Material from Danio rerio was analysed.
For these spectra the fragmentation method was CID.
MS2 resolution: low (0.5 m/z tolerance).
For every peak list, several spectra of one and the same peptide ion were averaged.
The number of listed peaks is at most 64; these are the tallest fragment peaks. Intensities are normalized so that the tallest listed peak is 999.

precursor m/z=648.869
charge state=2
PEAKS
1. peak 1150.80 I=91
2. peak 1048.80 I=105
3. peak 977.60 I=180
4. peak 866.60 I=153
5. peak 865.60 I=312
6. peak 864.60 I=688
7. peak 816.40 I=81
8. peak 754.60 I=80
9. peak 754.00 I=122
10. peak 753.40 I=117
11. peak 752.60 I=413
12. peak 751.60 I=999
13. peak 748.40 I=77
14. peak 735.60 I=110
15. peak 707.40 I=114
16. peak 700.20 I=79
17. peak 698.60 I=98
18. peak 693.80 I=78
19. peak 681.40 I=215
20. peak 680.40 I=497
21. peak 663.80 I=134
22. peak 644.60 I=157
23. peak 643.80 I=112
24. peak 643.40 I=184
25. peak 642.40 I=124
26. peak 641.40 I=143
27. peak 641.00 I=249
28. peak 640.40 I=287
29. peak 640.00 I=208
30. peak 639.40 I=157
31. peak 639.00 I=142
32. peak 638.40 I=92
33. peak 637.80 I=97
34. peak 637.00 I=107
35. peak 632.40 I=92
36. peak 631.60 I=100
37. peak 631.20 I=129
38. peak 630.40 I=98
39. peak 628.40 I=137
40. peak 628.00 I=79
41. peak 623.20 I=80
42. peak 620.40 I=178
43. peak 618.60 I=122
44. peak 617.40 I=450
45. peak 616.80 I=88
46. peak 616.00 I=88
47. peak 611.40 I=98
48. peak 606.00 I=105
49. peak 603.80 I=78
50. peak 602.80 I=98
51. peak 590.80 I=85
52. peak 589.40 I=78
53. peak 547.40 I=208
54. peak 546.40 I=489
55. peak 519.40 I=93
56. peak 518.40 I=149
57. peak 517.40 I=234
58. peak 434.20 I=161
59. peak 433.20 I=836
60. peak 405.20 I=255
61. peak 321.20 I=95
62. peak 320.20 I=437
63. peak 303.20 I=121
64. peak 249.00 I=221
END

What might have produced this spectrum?
#1 E(pyro)HALLAYTLGVK, 99%

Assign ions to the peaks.
303.20  y3
517.40  y5
680.40  y6
751.60  y7
864.60  y8
977.60  y9
1048.80  y10
320.20  b3
433.20  b4
546.40  b5
617.40  b6
1150.80  b11
405.20  a4
589.40  a6
640.00  p-H2O^2
434.20  b4+i
547.40  b5+i
618.60  b6+i
681.40  y6+i
752.60  y7+i
865.60  y8+i

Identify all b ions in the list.
b3, b4, b5, b6 and b11.

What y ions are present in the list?
y3, y5, y6, y7, y8, y9 and y10.

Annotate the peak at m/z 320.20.
For m/z 320.20, the assignment is b3: the first 3 residues (EHA), charge 1+.